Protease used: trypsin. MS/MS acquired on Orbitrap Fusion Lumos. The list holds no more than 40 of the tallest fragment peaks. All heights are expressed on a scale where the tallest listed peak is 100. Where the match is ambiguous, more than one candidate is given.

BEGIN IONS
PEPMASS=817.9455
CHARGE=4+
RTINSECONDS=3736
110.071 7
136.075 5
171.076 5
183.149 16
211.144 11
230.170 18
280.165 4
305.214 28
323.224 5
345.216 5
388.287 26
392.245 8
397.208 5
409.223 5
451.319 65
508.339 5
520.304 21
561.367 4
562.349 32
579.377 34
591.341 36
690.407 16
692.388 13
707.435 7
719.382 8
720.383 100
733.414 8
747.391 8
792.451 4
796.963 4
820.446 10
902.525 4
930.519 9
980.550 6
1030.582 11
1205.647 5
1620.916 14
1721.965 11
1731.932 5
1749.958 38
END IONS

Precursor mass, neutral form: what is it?
3267.753 Da. Working: subtract the proton mass 1.00728 from the m/z, then multiply by 4.

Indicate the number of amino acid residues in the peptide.
It contains 22 residues.

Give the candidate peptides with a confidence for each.
(tmtpro)-SQAEPLSGNK(tmtpro)EPLADTSNNQQK(tmtpro)
Match confidence: 99%

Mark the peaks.
mz,ion
183.149,int. PL-CO
211.144,int. PL
305.214,intact tag
392.245,b(1)
397.208,int. PLAD
451.319,y(1)
520.304,b(2)
561.367,y(2)-H2O
562.349,y(2)-NH3
579.377,y(2)
591.341,b(3)
690.407,y(3)-NH3
692.388,a(4)
707.435,y(3)
720.383,b(4)
733.414,int. GNK(tmtpro)E
902.525,a(6)
930.519,b(6)
980.550,b(13)²⁺
1620.916,b(10)
1721.965,a(11)
1749.958,b(11)